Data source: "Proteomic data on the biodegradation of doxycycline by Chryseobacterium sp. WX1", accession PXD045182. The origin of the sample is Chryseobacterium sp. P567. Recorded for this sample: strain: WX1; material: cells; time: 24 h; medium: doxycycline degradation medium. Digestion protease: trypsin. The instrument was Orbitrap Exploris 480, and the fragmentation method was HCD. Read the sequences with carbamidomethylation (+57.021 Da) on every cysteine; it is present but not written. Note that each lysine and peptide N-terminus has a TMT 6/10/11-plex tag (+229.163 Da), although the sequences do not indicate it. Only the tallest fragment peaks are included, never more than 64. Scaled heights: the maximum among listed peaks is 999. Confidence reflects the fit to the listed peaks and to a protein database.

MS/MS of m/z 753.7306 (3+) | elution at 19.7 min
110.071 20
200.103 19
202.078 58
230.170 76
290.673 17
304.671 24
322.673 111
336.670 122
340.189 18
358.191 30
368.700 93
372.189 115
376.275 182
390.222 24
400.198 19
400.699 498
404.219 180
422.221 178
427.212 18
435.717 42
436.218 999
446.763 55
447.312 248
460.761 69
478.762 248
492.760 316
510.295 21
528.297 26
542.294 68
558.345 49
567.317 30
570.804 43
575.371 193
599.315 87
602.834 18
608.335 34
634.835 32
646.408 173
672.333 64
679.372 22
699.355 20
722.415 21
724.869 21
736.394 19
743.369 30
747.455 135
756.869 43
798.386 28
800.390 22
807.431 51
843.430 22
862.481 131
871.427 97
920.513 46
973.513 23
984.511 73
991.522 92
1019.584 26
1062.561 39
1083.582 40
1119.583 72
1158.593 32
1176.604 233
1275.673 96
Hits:
1. TM[Oxidation]GHAGAIVGGAEDTAQAK | 99%
Mass error: -1.4 ppm; Bonds covered: 15 of 18; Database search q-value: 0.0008; Neutral mass: 2258.170 Da
What each peak is: 436.218 (b7++) | 400.699 (b6++) | 492.760 (b8++) | 447.312 (y2+) | 1176.604 (y10+) | 575.371 (y3+) | 376.275 (y1+) | 646.408 (y4+) | 747.455 (y5+) | 862.481 (y6+) | 336.670 (b4++) | 372.189 (b5++) | 871.427 (b7+) | 1275.673 (y11+) | 991.522 (y7+) | 599.315 (b11++) | 230.170 (whole tag) | 984.511 (b8+) | 1119.583 (y9+) | 542.294 (b9++) | 672.333 (b4+) | 807.431 (b7-CH4SO+) | 558.345 (y3-NH3+) | 920.513 (b8-CH4SO+) | 756.869 (b14++) | 570.804 (b10++) | 1083.582 (b9+) | 1062.561 (y8+) | 608.335 (b4-CH4SO+) | 634.835 (b12++) | 1158.593 (y10-H2O+) | 743.369 (b5+) | 798.386 (b15-H2O++) | 1019.584 (b9-CH4SO+) | 973.513 (y7-H2O+) | 843.430 (a7+) | 800.390 (b6+) | 679.372 (b5-CH4SO+) | 110.071 (H immonium) | 699.355 (b13++) | 200.103 (AQ internal) | 736.394 (b6-CH4SO+) | 427.212 (b7-H2O++)